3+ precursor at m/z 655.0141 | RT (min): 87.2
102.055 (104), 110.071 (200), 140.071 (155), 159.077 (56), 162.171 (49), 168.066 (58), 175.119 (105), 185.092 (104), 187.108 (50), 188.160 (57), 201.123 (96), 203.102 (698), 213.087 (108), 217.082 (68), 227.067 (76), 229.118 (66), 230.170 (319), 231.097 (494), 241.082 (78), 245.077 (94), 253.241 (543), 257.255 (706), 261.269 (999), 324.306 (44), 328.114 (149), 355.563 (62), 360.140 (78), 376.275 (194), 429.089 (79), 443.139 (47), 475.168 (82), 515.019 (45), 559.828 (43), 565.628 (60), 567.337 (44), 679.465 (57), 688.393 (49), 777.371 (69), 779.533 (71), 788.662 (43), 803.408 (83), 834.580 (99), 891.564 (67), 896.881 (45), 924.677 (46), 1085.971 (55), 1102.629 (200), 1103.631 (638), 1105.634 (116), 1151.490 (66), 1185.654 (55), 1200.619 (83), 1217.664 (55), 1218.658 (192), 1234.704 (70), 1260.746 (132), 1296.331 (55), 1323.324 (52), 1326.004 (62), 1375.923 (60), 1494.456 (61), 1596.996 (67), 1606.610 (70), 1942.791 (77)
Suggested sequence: TEEDIDPDDVTK(tmt)K(tmt)
Confidence: 99%
Competing matches: n/a
Modified residues: a TMT 6/10/11-plex tag on K12 and a TMT 6/10/11-plex tag on K13 | Precursor mass error: +0.3 ppm | From protein: Drebrin-like protein (MGAL_10B017490, A0A8B6H197) | Position in protein: 119-131 | Protein's organism: Mytilus galloprovincialis | Precursor neutral mass: 1962.020 Da | Residues the ladder does not order: T1-E2, P7-V10, T11-K12
Ion assignments:
102.055 104 imm E
110.071 200 n/a
140.071 155 n/a
159.077 56 n/a
162.171 49 n/a
168.066 58 n/a
175.119 105 n/a
185.092 104 n/a
187.108 50 n/a
188.160 57 n/a
201.123 96 n/a
203.102 698 a2
213.087 108 b2-H2O
217.082 68 n/a
227.067 76 n/a
229.118 66 n/a
230.170 319 cleaved tag
231.097 494 b2
241.082 78 n/a
245.077 94 n/a
253.241 543 n/a
257.255 706 n/a
261.269 999 n/a
324.306 44 n/a
328.114 149 int DPD
355.563 62 n/a
360.140 78 b3
376.275 194 y1
429.089 79 n/a
443.139 47 int DPDD
475.168 82 b4
515.019 45 n/a
559.828 43 n/a
565.628 60 n/a
567.337 44 n/a
679.465 57 n/a
688.393 49 y8^2
777.371 69 n/a
779.533 71 n/a
788.662 43 n/a
803.408 83 n/a
834.580 99 y3
891.564 67 n/a
896.881 45 n/a
924.677 46 n/a
1085.971 55 n/a
1102.629 200 n/a
1103.631 638 n/a
1105.634 116 n/a
1151.490 66 n/a
1185.654 55 n/a
1200.619 83 n/a
1217.664 55 n/a
1218.658 192 n/a
1234.704 70 n/a
1260.746 132 y7
1296.331 55 n/a
1323.324 52 n/a
1326.004 62 n/a
1375.923 60 n/a
1494.456 61 n/a
1596.996 67 n/a
1606.610 70 n/a
1942.791 77 n/a

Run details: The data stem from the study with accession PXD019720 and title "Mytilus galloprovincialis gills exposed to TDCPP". The sample material stems from Mytilus galloprovincialis. Sample details: run type: fraction series; material: gills; mixed conditions: control, solvent control (acetone) and TDCPP 10 µg/L at 7 and 28 days; extract: high pH reversed-phase peptide fraction; fraction: fraction 1. The proteins underwent trypsin digestion. Instrument used: LTQ Orbitrap Elite.